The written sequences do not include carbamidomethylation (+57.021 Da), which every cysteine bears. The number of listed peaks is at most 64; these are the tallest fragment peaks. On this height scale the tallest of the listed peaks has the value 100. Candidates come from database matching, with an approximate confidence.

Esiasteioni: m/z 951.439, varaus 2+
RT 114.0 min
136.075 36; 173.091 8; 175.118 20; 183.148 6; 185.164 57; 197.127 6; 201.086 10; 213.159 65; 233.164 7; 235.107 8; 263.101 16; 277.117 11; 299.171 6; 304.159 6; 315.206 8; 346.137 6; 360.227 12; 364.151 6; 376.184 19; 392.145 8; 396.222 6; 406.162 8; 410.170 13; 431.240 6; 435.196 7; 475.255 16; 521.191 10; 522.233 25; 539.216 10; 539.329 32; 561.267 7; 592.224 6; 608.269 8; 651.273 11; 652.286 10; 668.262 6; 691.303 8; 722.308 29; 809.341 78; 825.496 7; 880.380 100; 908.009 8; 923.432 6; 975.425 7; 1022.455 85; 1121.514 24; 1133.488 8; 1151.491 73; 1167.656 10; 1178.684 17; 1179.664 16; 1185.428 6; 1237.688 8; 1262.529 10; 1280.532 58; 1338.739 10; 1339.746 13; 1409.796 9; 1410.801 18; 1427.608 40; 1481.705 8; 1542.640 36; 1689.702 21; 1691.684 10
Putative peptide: VLFDFEEAAASAESMER
Confidence: 90%
Elemental formula: C82H124N20O30S
Bonds covered: 14 of 16
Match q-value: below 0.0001
Organism: Bacillus atrophaeus
Precursor neutral mass: 1900.863 Da
Fragment annotation: 173.091 [internal EA-CO] | 175.118 [y1+] | 185.164 [a2+] | 201.086 [internal EA] | 213.159 [b2+] | 235.107 [internal FD-CO] | 263.101 [internal FD] | 277.117 [internal FE] | 304.159 [y2+] | 360.227 [b3+] | 376.184 [internal LFD] | 392.145 [internal DFE] | 406.162 [internal FEE] | 410.170 [internal FDF] | 435.196 [y3+] | 475.255 [b4+] | 522.233 [y4+] | 651.273 [y5+] | 722.308 [y6+] | 809.341 [y7+] | 880.380 [y8+] | 1022.455 [y10+] | 1133.488 [y11-H2O+] | 1151.491 [y11+] | 1262.529 [y12-H2O+] | 1280.532 [y12+] | 1427.608 [y13+] | 1542.640 [y14+] | 1689.702 [y15+]

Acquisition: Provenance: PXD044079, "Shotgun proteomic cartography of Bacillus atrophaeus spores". Sample species: Bacillus atrophaeus ATCC 9372. Sample conditions: strain: ATCC 9372; material: spores; extract: SDS-PAGE single band, trypsin digest. Enzyme: trypsin. The peptides were measured on Q Exactive HF.